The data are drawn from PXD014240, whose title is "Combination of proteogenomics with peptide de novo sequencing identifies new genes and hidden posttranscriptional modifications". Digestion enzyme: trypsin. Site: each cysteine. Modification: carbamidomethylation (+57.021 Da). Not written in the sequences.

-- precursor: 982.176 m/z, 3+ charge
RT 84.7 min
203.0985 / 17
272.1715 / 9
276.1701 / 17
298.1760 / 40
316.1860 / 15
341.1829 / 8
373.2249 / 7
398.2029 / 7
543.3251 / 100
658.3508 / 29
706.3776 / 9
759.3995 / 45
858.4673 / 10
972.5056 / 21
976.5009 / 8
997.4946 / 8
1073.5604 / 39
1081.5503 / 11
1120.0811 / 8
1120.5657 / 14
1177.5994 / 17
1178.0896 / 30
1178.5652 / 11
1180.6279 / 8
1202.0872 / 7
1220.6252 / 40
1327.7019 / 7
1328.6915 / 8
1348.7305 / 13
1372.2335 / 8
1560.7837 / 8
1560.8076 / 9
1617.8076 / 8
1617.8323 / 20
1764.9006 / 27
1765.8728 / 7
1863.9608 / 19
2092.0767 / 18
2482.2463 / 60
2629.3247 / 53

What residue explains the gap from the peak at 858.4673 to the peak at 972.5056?
Gap 114.0383: asparagine (N), residue mass 114.0429.

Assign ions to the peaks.
y(2) +PR = 272.1715 | y(3) +T = 373.2249 | y(5) +GI = 543.3251 | y(6) +N(+0.98) = 658.3508 | y(7) +T = 759.3995 | y(8) +V = 858.4673 | y(9) +N = 972.5056 | y(10) +T = 1073.5604 | y(11) +F = 1220.6252 | y(12) +K = 1348.7305 | y(14) +PD = 1560.8076 | y(15) +G = 1617.8323 | y(16) +F = 1764.9006 | y(17) +V = 1863.9608 | y(19) +VE = 2092.0767 | y(20)(2+) +F = 1120.0811 | y(21)(2+) +D = 1177.5994 | y(22) +K = 2482.2463 | y(23) +F = 2629.3247 | b(3) +TTI = 316.1860 | b(6) +FKD = 706.3776 | b(9) +FVE = 1081.5503 | b(10) +V = 1180.6279 | b(11) +F = 1327.7019 | b(3)-H2O = 298.1760 | parent-NH3(3+) = 976.5009 | int(FK) = 276.1701 | int(PDK) = 341.1829 | int(GPDK) = 398.2029

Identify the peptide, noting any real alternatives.
TTIFKDFVEVFGPDKFTNVTN(+0.98)GITPR
Match probability: 99%
Could also be: none

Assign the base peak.
m/z 543.3251 = y(5); the last 5 residues (GITPR), charge 1+.

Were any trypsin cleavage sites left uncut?
2, namely after K5 and K15.

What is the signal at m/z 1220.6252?
m/z 1220.6252 is y(11): the last 11 residues (FTNVTNGITPR), charge 1+.